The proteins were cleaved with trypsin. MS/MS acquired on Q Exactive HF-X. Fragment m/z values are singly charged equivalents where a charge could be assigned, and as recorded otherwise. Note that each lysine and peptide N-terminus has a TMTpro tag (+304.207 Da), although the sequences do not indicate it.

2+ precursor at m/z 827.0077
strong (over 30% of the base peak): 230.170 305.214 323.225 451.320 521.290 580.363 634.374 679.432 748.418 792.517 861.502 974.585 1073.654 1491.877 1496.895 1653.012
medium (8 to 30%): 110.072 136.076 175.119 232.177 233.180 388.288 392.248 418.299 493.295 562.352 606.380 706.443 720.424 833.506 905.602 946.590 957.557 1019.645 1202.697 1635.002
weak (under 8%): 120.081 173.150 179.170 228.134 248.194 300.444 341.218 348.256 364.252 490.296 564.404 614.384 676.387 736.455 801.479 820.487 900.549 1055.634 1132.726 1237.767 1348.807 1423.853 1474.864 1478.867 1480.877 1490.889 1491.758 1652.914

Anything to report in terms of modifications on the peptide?
None.

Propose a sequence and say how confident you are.
SELNLLVEK
How sure: very strong, 99%

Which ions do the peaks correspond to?
451.320 = y1, 580.363 = y2, 679.432 = y3, 792.517 = y4, 905.602 = y5, 1019.645 = y6, 1132.726 = y7, 392.248 = b1, 521.290 = b2, 634.374 = b3, 748.418 = b4, 861.502 = b5, 974.585 = b6, 1073.654 = b7, 1202.697 = b8, 562.352 = y2-H2O, 957.557 = b6-NH3, 364.252 = a1, 493.295 = a2, 606.380 = a3, 720.424 = a4, 833.506 = a5, 946.590 = a6, 1653.012 = precursor, 228.134 = int LN, 341.218 = int LNL, 305.214 = tag ion